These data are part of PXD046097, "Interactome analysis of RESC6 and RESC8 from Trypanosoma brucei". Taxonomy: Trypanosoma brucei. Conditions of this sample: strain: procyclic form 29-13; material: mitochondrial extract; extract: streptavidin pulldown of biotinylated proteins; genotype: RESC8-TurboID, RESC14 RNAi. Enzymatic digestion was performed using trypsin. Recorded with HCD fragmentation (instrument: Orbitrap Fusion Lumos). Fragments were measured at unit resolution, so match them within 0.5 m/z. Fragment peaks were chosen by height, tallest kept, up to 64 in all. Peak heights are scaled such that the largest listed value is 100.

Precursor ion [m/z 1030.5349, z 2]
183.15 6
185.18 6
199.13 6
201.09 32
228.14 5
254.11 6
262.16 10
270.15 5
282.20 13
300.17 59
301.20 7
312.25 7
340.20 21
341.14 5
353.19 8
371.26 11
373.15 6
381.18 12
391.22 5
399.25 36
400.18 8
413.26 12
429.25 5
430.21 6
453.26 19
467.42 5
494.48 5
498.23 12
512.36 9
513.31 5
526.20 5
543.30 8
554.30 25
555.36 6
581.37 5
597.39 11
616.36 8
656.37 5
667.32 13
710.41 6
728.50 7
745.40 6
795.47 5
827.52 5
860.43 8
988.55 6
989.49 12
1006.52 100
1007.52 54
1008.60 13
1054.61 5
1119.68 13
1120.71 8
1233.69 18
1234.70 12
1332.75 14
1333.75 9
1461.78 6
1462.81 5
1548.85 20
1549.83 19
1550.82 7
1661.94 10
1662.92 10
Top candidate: EAVVISEVNIPNQIYEDK
Posterior probability: 99%
Elemental formula: C91H146N22O32; Theoretical neutral mass: 2059.0474 Da; Matched intensity: 74%; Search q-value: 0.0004; Source protein: Uncharacterized protein (Tb09.160.0760, Q38FW3); Protein's organism: Trypanosoma brucei; Neutral mass: 2059.055 Da; Order taken from the database: E1-A2, P11-N12, D17-K18
Annotation:
b2-H2O+: 183.15
b2+: 201.09
y2+: 262.16
b3-H2O+: 282.20
b3+: 300.17
a4+: 371.26
y3-H2O+: 373.15
b4-H2O+: 381.18
y3+: 391.22
b4+: 399.25
b4+ 13C: 400.18
b5-H2O+: 494.48
b5+: 512.36
y4+: 554.30
y4+ 13C: 555.36
b6-H2O+: 581.37
y5+: 667.32
b7-H2O+: 710.41
b7+: 728.50
y6+: 795.47
b8+: 827.52
y8-H2O+: 988.55
y8-NH3+: 989.49
y8+: 1006.52
y8+ 13C: 1007.52
b10+: 1054.61
y9+: 1119.68
y9+ 13C: 1120.71
y10+: 1233.69
y10+ 13C: 1234.70
y11+: 1332.75
y11+ 13C: 1333.75
y12+: 1461.78
y12+ 13C: 1462.81
y13+: 1548.85
y13+ 13C: 1549.83
y14+: 1661.94
y14+ 13C: 1662.92